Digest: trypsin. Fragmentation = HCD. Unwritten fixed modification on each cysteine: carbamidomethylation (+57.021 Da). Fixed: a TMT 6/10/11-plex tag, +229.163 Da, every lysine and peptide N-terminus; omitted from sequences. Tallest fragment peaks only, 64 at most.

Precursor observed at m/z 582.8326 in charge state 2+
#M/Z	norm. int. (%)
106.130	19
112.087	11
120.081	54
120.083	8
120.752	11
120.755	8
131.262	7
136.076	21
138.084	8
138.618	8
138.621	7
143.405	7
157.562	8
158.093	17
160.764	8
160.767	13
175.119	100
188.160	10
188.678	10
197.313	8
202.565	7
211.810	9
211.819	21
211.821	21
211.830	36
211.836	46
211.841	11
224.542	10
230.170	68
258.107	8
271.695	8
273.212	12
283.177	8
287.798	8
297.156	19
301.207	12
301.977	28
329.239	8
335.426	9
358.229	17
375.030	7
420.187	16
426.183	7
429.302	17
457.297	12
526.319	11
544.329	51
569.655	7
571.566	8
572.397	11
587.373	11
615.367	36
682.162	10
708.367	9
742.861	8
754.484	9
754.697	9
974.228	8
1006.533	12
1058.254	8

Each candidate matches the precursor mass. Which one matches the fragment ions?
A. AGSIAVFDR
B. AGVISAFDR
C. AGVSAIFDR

Candidate C. Matched b and y fragment ions: 3 for A, 5 for B and 7 for C.

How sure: secure, 98%
What each peak is:
  175.119 y1
  708.367 y6
  301.207 b1
  358.229 b2
  457.297 b3
  544.329 b4
  615.367 b5
  158.093 y1-NH3
  420.187 y3-NH3
  526.319 b4-H2O
  273.212 a1
  429.302 a3
  587.373 a5
  112.087 imm(R-NH3)
  120.081 imm(F)
  230.170 whole tag